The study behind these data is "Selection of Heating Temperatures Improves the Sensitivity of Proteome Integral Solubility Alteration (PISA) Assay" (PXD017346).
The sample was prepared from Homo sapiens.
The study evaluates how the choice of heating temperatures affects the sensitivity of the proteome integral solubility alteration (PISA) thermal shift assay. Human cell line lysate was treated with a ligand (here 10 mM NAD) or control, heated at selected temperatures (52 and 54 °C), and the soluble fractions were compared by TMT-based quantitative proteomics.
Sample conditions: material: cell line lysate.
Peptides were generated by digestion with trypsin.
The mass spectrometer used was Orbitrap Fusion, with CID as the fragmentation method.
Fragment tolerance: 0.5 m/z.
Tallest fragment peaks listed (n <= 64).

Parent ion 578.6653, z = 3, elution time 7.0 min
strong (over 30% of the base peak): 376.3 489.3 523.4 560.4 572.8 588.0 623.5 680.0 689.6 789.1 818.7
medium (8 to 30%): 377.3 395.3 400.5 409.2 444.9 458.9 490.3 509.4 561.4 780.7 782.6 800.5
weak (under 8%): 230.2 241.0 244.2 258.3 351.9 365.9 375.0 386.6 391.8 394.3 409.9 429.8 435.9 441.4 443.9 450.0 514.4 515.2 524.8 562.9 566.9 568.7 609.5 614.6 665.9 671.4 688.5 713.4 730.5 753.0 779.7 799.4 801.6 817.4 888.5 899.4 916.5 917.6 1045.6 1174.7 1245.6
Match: [+229.1629]-RESQSVEEALK[+229.1629] (secure, 99%)
Monoisotopic mass: 1732.9725 Da | Matched intensity: 68% | Backbone bonds with an ion: 9 of 10 | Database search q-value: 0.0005 | Protein's organism: Homo sapiens | Order not fixed by the main ion series: R1-E2
Peak assignments: 376.3 y1 +K[+229.1629], 489.3 y2 +L, 560.4 y3 +A, 689.6 y4 +E, 566.9 y8++, 258.3 b2++ +[+229.1629]-RE, 730.5 b4 +SQ, 817.4 b5 +S, 409.2 b5++, 916.5 b6 +V, 458.9 b6++, 1045.6 b7 +E, 523.4 b7++, 1174.7 b8 +E, 588.0 b8++, 1245.6 b9 +A, 623.5 b9++, 680.0 b10++ +L, 713.4 b4-NH3, 799.4 b5-H2O, 400.5 b5-H2O++, 800.5 y5-H2O or b5-NH3, 572.8 p-H2O+++, 377.3 y1 13C, 490.3 y2 13C, 561.4 y3 13C